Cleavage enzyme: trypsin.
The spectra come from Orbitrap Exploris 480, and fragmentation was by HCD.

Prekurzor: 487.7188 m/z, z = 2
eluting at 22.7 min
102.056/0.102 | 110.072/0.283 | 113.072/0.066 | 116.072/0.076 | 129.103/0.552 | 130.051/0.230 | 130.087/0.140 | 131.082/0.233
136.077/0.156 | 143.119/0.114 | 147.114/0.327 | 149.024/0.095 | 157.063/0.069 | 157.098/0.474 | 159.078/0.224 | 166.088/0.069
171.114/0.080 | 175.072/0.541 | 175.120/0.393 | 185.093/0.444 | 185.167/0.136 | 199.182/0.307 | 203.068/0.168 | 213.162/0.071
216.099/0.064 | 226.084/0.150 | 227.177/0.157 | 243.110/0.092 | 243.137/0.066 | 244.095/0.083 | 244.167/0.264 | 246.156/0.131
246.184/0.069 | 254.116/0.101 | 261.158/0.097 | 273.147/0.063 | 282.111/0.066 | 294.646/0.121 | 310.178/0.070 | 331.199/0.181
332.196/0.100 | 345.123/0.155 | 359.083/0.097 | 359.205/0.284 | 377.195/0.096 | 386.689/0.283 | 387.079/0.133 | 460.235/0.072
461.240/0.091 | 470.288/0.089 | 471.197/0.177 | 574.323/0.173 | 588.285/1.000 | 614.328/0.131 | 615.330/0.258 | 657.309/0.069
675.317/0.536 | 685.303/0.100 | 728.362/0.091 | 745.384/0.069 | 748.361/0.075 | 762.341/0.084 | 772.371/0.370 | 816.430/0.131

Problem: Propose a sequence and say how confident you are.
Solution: DSPSPC[+57.0215]SPK (secure)

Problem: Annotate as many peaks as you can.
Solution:
129.103,y1-H2O
130.087,y1-NH3
147.114,y1
175.072,a2
203.068,b2
244.167,y2
282.111,b3-H2O
294.646,y5(2+)
331.199,y3
345.123,int SPC[+57.0215]
386.689,y7(2+)
588.285,y5
657.309,y6-H2O
675.317,y6
772.371,y7